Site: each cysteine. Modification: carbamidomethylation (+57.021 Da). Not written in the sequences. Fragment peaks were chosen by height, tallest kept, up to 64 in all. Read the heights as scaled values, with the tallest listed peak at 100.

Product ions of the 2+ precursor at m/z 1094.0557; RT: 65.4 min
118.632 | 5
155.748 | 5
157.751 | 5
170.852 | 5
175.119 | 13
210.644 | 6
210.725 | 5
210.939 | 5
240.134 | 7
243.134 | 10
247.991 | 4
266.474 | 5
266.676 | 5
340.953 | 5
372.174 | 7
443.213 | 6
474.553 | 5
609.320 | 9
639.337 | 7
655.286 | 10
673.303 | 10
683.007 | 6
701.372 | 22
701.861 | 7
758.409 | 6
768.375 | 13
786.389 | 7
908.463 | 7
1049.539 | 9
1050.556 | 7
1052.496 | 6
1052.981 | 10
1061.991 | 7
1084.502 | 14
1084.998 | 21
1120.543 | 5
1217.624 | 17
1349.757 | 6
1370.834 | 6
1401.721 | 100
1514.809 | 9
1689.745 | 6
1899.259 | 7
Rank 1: LEEAETLPSPAGPAQHAEALR
Estimated probability: 90%
Not ruled out: none found
PTMs: none | Chemical formula: C94H151N27O33 | Explained intensity: 58% | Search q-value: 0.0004
Explained peaks: 175.119: y1, 243.134: b2, 372.174: b3, 443.213: b4, 609.320: y12++, 655.286: b6-H2O, 673.303: b6, 701.372: y14++, 768.375: b7-H2O, 786.389: b7, 908.463: y18++, 1049.539: y10, 1120.543: b11-H2O, 1217.624: y12, 1401.721: y14, 1514.809: y15

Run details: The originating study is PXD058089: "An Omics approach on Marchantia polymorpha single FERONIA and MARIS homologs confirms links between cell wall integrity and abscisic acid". Taxonomy: Marchantia polymorpha. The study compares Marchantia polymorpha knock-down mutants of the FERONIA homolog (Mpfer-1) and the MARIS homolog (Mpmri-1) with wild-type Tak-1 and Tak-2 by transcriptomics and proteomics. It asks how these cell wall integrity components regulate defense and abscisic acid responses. Conditions of this sample: run type: fraction series; material: thallus with rhizoids; pooled conditions: Tak-1, Tak-2, Mpfer-1, Mpmri-1; extract: strong cation exchange fractionation; fraction: SCX fraction 7. Enzyme used for proteolysis: trypsin. Acquisition details: instrument Q Exactive Plus, fragmentation HCD.